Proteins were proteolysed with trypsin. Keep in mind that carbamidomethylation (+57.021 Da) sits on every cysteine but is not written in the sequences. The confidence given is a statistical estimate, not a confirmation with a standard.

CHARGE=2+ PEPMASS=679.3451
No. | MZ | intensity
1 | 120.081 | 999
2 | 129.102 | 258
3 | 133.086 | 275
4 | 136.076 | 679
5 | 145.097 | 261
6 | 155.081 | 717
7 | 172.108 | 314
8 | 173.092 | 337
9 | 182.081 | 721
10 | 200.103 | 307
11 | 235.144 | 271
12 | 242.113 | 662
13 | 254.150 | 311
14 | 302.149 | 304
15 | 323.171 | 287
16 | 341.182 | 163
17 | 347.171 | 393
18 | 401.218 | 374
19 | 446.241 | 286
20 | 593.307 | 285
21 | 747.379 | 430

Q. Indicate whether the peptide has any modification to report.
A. Negative.

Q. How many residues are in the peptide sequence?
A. 13 residues long.

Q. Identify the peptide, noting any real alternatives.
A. QAFVFPGVSATAY, probability 99%

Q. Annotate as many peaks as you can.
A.
120.081: imm(F)
182.081: y1
155.081: PG internal
136.076: imm(Y)
747.379: b7
347.171: b3
401.218: VFPG internal
173.092: AT internal
172.108: a2
254.150: PGV internal
200.103: b2
302.149: FPG internal
446.241: b4
593.307: b5
145.097: AT-CO internal
341.182: PGVS internal